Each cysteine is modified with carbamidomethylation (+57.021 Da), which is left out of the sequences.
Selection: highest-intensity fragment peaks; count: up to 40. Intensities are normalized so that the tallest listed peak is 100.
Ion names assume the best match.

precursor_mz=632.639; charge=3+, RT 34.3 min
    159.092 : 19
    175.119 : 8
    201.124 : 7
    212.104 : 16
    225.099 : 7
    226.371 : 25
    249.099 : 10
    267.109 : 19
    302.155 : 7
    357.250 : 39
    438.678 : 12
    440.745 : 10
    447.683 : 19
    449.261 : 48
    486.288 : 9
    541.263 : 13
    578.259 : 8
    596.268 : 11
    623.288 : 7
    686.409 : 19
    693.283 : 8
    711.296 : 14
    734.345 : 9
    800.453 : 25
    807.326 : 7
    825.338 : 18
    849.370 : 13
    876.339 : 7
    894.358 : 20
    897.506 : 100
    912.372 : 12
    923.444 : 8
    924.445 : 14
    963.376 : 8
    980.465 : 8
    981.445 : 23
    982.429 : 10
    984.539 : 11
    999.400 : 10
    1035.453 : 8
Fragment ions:
y3	357.250
y4	486.288
y6	686.409
y7	800.453
y8	897.506
y8(2+)	449.261
y9	984.539
b2	267.109
b5	596.268
b6	711.296
b7	825.338
b8	912.372
b9	999.400
y8-NH3(2+)	440.745
b2-H2O	249.099
b5-H2O	578.259
b6-H2O	693.283
b7-H2O	807.326
b8-H2O	894.358
b8-H2O(2+)	447.683
internal SL	201.124
internal PN	212.104
internal HS	225.099
internal PNSLE	541.263
Ranking:
1) EHSLEDNSSPNSLEPLK (firm, 99%)
Mods: none; Elemental formula: C79H126N22O32; Intensity explained: 71%; Cleavages seen: 10 of 16; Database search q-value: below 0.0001; Organism: Homo sapiens; Order not shown by the fragments: E1-H2, S3-E5, S12-L13, P15-K17

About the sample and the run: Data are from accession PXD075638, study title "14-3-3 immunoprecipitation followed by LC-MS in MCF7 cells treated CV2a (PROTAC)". Origin (species): Homo sapiens. The sample: strain: MCF7; material: cells; extract: pan-14-3-3 immunoprecipitation. The protein sample was treated with trypsin for digestion. MS instrument: Orbitrap Exploris 480 | fragmentation: HCD.